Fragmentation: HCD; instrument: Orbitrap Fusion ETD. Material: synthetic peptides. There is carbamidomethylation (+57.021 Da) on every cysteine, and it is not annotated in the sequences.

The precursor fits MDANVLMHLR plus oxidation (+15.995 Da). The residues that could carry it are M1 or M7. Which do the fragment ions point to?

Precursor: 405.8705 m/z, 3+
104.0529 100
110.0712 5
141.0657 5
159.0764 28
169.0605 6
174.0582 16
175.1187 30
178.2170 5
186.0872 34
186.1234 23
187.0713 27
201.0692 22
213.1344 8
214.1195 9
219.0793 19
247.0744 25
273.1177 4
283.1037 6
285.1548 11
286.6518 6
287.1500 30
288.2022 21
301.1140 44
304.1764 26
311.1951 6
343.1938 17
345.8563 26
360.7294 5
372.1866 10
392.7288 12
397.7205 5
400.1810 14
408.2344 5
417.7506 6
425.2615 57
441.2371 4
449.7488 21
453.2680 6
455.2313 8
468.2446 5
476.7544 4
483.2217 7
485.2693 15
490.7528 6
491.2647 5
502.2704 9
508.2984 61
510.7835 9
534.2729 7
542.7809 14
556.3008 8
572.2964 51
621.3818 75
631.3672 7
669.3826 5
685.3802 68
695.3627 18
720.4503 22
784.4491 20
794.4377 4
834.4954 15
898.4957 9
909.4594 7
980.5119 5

With the modification at M7, the peptide reads MDANVLM(ox)HLR. A modification at M7 accounts for b2 at 247.0744, y4 at 572.2964 and y5 at 685.3802, whereas one at M1 does not.

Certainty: 0.99
Matched peaks: 175.1187 -> y1, 288.2022 -> y2, 425.2615 -> y3, 213.1344 -> y3^2+, 572.2964 -> y4, 286.6518 -> y4^2+, 685.3802 -> y5, 343.1938 -> y5^2+, 784.4491 -> y6, 392.7288 -> y6^2+, 898.4957 -> y7, 449.7488 -> y7^2+, 485.2693 -> y8^2+, 542.7809 -> y9^2+, 247.0744 -> b2, 408.2344 -> y3-NH3, 508.2984 -> y4-CH4SO, 621.3818 -> y5-CH4SO, 311.1951 -> y5-CH4SO^2+, 720.4503 -> y6-CH4SO, 360.7294 -> y6-CH4SO^2+, 834.4954 -> y7-CH4SO, 417.7506 -> y7-CH4SO^2+, 441.2371 -> y7-NH3^2+, 453.2680 -> y8-CH4SO^2+, 476.7544 -> y8-NH3^2+, 510.7835 -> y9-CH4SO^2+, 534.2729 -> y9-NH3^2+, 219.0793 -> a2, 159.0764 -> internal DA-CO, 186.0872 -> internal AN, 186.1234 -> internal NV-CO, 187.0713 -> internal DA, 214.1195 -> internal NV, 285.1548 -> internal ANV, 301.1140 -> internal DAN, 400.1810 -> internal DANV, 104.0529 -> Imm-M, 110.0712 -> Imm-H